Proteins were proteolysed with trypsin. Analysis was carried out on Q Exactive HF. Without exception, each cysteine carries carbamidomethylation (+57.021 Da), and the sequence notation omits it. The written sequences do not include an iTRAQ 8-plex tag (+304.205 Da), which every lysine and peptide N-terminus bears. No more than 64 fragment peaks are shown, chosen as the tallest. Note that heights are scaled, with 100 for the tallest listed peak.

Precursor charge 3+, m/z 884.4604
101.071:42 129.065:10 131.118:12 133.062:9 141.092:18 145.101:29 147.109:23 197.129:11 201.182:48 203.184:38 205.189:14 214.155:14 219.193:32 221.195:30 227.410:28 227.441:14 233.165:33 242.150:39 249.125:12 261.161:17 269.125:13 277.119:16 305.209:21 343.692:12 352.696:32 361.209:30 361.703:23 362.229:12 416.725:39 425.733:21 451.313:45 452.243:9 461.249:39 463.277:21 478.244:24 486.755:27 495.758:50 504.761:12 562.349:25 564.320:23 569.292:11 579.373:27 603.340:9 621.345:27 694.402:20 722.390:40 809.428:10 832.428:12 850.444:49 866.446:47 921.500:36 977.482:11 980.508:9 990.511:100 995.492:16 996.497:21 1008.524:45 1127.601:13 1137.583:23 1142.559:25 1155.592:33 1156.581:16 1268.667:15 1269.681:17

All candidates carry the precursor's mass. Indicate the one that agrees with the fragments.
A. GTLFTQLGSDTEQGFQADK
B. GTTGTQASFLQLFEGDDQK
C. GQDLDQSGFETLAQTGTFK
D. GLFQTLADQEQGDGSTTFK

Choose B, GTTGTQASFLQLFEGDDQK. Matched ions (b and y): 3 for A, 17 for B, 2 for C and 2 for D.

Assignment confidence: 99%
Marked peaks: 101.071 immonium Q, 214.155 LQ-CO internal, 242.150 LQ internal, 277.119 FE internal, 305.209 cleaved tag, 362.229 b1, 451.313 y1, 463.277 b2, 562.349 y2-NH3, 564.320 b3, 579.373 y2, 603.340 b4-H2O, 621.345 b4, 694.402 y3, 722.390 b5, 809.428 y4, 832.428 b6-H2O, 850.444 b6, 866.446 y5, 921.500 b7, 977.482 y6-H2O, 990.511 b8-H2O, 995.492 y6, 1008.524 b8, 1137.583 b9-H2O, 1142.559 y7, 1155.592 b9, 1268.667 b10, 1269.681 b10 iso1